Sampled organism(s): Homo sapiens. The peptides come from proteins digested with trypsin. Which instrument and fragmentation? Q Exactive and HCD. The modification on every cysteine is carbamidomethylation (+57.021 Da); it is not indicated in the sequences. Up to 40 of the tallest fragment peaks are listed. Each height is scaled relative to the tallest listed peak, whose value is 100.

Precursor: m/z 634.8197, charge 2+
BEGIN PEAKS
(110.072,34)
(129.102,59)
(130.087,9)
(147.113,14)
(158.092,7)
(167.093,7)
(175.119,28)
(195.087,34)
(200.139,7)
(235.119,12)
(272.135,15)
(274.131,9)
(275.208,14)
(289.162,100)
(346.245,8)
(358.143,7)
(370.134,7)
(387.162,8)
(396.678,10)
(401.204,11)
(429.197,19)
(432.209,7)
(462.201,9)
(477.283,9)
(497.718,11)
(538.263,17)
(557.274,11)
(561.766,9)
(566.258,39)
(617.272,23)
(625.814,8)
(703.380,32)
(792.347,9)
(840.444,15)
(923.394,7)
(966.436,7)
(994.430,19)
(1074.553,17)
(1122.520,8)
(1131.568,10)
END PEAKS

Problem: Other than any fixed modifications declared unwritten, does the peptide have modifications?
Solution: No modification to report.

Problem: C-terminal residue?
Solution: Lysine (K)

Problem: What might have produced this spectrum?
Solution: HGPHHPEMAKK, near certain, 99%

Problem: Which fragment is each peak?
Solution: 110.072 imm. H; 129.102 y1-H2O; 130.087 y1-NH3; 147.113 y1; 167.093 a2; 195.087 b2; 200.139 int. AK; 235.119 int. PH; 274.131 b3-H2O; 275.208 y2; 346.245 y3; 358.143 int. PEM; 396.678 b7 2+; 401.204 a4; 429.197 b4; 462.201 b8 2+; 477.283 y4; 497.718 b9 2+; 538.263 a5; 557.274 int. PEMAK; 561.766 b10 2+; 566.258 b5; 625.814 precursor-H2O 2+; 703.380 y6; 792.347 b7; 840.444 y7; 923.394 b8; 966.436 a9; 994.430 b9; 1074.553 y9; 1122.520 b10; 1131.568 y10

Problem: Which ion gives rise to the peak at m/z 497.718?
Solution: The ion b9 2+ gives the peak at m/z 497.718; it corresponds to the first 9 residues (HGPHHPEMA), charge 2+.

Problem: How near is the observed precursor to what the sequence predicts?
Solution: A theoretical m/z of 634.8195 puts the error at +0.3 ppm.